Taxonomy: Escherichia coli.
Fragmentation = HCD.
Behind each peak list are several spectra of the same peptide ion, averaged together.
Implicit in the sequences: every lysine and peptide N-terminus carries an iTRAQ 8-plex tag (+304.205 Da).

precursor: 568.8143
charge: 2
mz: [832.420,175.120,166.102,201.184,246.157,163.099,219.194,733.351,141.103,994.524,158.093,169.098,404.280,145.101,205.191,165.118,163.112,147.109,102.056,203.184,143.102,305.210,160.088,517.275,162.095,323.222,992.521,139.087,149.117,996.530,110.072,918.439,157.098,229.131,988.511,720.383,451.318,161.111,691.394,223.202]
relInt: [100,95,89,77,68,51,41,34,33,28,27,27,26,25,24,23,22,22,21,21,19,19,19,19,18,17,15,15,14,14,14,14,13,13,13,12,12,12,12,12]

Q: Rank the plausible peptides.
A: VSEAAEAR
Estimated confidence: 0.99
Close rivals: -

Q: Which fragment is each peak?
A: y1 175.120; y2 246.157; y5 517.275; y7 733.351; b1 404.280; b4 691.394; y1-NH3 158.093; y2-NH3 229.131; Imm-E 102.056; intact tag 305.210

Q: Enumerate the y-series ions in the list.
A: y1, y2, y5 and y7.

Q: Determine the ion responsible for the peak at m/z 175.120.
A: At m/z 175.120: y1, corresponding to the last residue (R), charge 1+.

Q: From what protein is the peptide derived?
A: Siroheme synthase (cysG, P0AEA8), residues 89 to 96.

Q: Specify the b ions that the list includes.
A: b1 and b4.